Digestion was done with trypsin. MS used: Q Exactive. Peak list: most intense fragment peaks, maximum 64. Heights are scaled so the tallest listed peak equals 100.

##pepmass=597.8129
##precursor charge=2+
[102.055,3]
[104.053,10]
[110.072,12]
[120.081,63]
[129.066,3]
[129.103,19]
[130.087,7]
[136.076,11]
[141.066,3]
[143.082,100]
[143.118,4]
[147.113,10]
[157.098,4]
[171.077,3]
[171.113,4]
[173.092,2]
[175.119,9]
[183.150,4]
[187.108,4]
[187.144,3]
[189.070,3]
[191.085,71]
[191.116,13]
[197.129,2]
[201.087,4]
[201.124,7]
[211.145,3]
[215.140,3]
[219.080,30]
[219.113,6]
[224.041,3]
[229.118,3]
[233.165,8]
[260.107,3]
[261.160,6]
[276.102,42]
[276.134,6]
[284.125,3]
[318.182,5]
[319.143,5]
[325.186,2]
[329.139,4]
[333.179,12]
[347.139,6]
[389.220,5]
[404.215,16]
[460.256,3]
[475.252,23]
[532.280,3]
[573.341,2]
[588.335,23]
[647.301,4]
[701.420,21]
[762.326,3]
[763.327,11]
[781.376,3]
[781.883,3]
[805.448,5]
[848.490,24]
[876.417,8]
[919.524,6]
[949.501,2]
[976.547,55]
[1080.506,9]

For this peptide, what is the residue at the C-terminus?
It is lysine (K).

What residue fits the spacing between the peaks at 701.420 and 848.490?
Spacing 147.070 -> phenylalanine (F), residue mass 147.068.

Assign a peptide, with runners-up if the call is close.
SMGAFLLAAGEK, 0.99

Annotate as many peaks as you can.
internal-AA (143.082) | a2 (191.085) | imm F (120.081) | y10 (976.547) | b3 (276.102) | b2 (219.080) | y8 (848.490) | y6 (588.335) | y5 (475.252) | y7 (701.420) | y1-H2O (129.103) | y4 (404.215) | y3 (333.179) | y1 (147.113) | imm M (104.053) | internal-FL-CO (233.165) | y1-NH3 (130.087) | y9 (919.524) | b4 (347.139) | internal-FL (261.160) | internal-GAF (276.134) | internal-AF (219.113) | internal-GAFL (389.220) | a4 (319.143) | imm E (102.055) | internal-MG (189.070) | internal-MGA (260.107) | internal-GA (129.066)

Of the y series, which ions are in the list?
y1, y3, y4, y5, y6, y7, y8, y9 and y10.

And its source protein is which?
ATP-dependent Clp protease proteolytic subunit (clpP, P80244), residues 98 to 109.

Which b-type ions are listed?
b2, b3 and b4.